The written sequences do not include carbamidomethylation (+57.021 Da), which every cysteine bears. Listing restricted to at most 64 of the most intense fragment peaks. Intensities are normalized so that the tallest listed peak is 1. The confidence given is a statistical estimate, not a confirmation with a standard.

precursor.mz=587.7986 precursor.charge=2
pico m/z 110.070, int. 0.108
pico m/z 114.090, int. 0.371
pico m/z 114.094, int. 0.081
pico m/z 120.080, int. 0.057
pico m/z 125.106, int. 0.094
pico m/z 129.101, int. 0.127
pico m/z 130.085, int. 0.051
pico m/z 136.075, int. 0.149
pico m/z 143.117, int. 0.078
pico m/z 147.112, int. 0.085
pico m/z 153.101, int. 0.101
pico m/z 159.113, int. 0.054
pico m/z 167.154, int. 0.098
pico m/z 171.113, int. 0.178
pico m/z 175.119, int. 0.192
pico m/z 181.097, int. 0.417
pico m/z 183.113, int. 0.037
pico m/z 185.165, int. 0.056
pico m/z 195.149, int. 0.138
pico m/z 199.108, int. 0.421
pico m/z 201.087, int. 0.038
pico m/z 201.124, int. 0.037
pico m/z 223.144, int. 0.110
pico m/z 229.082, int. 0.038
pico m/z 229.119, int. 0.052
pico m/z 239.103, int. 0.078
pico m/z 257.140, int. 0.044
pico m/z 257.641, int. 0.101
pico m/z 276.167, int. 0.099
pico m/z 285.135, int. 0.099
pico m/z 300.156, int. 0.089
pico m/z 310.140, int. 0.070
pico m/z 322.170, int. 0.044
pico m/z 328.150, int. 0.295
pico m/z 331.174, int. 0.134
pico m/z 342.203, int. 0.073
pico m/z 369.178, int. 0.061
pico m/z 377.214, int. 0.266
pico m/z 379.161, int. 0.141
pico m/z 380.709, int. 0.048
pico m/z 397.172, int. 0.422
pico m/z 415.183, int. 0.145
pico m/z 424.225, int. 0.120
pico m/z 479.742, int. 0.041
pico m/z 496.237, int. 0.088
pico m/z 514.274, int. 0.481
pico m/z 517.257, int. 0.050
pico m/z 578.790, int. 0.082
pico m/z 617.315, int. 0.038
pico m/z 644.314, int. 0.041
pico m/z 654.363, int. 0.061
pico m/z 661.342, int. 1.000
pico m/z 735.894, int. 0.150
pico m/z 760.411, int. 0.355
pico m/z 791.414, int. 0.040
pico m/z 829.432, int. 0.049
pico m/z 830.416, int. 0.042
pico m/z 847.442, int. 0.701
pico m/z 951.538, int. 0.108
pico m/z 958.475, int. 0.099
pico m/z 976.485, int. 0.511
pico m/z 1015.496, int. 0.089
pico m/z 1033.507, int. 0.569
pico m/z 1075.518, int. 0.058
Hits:
1. (ac)-VGESVFHTTR 99%
Formula: C51H79N15O17 | Monoisotopic mass: 1173.5778 Da | Protein's organism: Homo sapiens | Measured neutral mass: 1173.583 Da
Fragment annotation: y5 at 661.34, y7 at 847.44, y9 at 1033.51, y8 at 976.49, y4 at 514.27, b4-H2O at 397.17, b2 at 199.11, b2-H2O at 181.10, a1 at 114.09, y6 at 760.41, b3 at 328.15, y3 at 377.21, y1 at 175.12, a2 at 171.11, b4 at 415.18, y5(2+) at 331.17, y7(2+) at 424.23, imm H at 110.07, y8-H2O at 958.48, int(FH) at 285.14, y2 at 276.17, a3 at 300.16, y9-H2O at 1015.50, b5-H2O at 496.24, prec-H2O(2+) at 578.79, b3-H2O at 310.14, imm F at 120.08, y9(2+) at 517.26, y7-H2O at 829.43, y6(2+) at 380.71, y5-H2O(2+) at 322.17, int(FH-CO) at 257.14, y7-NH3 at 830.42, y5-NH3 at 644.31, y8-H2O(2+) at 479.74

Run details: Species sampled: Homo sapiens. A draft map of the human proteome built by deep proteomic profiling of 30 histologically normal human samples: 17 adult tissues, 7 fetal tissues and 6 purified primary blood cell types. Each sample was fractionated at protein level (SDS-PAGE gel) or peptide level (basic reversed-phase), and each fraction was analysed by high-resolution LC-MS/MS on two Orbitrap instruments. Conditions of this sample: clinical group: histologically normal; time: adult; material: heart; extract: SDS-PAGE gel protein fractionation; method: gel fractionation, LTQ Orbitrap Elite; fraction: 20. The enzyme used for digestion was trypsin. Dissociation method: HCD.